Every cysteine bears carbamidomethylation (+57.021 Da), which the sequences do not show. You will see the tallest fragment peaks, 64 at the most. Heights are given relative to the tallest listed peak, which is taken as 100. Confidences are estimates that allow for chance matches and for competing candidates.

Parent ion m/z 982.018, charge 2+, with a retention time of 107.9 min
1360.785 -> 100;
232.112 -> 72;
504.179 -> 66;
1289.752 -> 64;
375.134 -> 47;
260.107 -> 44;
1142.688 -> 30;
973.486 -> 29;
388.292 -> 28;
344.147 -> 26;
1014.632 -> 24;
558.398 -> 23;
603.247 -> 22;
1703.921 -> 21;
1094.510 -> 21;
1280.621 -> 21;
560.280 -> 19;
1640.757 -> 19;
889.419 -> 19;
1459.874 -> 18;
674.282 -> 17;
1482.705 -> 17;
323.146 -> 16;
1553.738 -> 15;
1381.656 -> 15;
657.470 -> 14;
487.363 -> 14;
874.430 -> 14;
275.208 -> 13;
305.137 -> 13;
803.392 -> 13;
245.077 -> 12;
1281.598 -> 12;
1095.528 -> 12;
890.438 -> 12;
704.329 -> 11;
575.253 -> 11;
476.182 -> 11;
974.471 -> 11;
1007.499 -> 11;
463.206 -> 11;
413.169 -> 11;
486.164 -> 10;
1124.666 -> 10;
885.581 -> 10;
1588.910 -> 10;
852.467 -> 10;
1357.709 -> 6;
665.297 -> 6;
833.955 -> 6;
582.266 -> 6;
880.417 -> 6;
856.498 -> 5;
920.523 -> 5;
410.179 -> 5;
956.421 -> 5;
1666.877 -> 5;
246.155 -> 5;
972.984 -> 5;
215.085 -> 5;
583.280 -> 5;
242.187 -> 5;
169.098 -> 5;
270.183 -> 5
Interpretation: CVDEVAFQEEVVAVLKK 99%
Mods: only the fixed ones | Calculated mass: 1962.0132 Da | Intensity explained: 65% | Source protein: Replication factor C subunit 4 (RFC4, P35249) | Protein's organism: Homo sapiens | Neutral mass: 1962.021 Da | Order taken from the database: C1-V2, E10-V11
What each peak is: 275.208 = y2; 388.292 = y3; 487.363 = y4; 558.398 = y5; 657.470 = y6; 885.581 = y8; 1014.632 = y9; 1142.688 = y10; 1289.752 = y11; 1360.785 = y12; 1459.874 = y13; 1588.910 = y14; 1703.921 = y15; 852.467 = y15^2; 260.107 = b2; 375.134 = b3; 504.179 = b4; 603.247 = b5; 674.282 = b6; 1124.666 = y10-H2O; 486.164 = b4-H2O; 232.112 = a2; 476.182 = a4; 575.253 = a5; 242.187 = LK internal; 245.077 = DE internal; 270.183 = VVA internal; 344.147 = VDE internal

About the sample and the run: The sample was sourced from Homo sapiens. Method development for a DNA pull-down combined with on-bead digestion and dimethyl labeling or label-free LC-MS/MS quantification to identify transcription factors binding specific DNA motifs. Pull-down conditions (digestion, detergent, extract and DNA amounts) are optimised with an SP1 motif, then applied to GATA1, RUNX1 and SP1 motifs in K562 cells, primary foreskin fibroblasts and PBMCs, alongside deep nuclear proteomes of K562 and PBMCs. Experimental condition: treatment: SP1 motif DNA; method: label-free; reduction/alkylation: DTT and iodoacetamide. Proteins were cut into peptides with trypsin. Ions fragmented via HCD.